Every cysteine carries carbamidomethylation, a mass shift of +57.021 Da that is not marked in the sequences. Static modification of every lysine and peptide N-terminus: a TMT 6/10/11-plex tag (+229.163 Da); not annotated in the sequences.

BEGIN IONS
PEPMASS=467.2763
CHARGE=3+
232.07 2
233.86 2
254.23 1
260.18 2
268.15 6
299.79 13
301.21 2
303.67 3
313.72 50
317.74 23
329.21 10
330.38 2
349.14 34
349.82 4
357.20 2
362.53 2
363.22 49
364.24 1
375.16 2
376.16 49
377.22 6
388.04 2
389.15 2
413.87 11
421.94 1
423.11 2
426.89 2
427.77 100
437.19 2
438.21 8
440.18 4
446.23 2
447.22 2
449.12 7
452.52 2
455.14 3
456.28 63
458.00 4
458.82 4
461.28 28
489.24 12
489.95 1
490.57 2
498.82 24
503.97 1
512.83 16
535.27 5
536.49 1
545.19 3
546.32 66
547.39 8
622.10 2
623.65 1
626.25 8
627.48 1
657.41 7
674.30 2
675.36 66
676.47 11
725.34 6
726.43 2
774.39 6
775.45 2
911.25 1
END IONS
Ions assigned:
y1	376.16
y2	489.24
y3	546.32
y4	675.36
y5	774.39
b1	329.21
b3	626.25
b3++	313.72
b4	725.34
b4++	363.22
b5++	427.77
b6++	456.28
b7++	512.83
y6-H2O++	458.82
a2	438.21
parent-H2O+++	461.28
y1 M+1	377.22
y3 M+1	547.39
y4 M+1	676.47
b4 M+1	726.43
y5 M+1	775.45
Possible peptides:
* VHCVEGIK - 99%
Chemical formula: C56[13C]8H108N14[15N]2O16S; Calculated monoisotopic mass: 1398.8059 Da; Error: +0.8 ppm; Cleavages seen: 6 of 7; Taxon: Saccharomyces cerevisiae; Measured neutral mass: 1398.807 Da

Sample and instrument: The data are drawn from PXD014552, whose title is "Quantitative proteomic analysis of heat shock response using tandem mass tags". The sample derives from Saccharomyces cerevisiae. Conditions of this sample: run type: fraction series; method: TMT 2-plex, multinotch SPS-MS3, Orbitrap Fusion; fraction: fraction 19. Fragment m/z values are accurate only to about 0.5.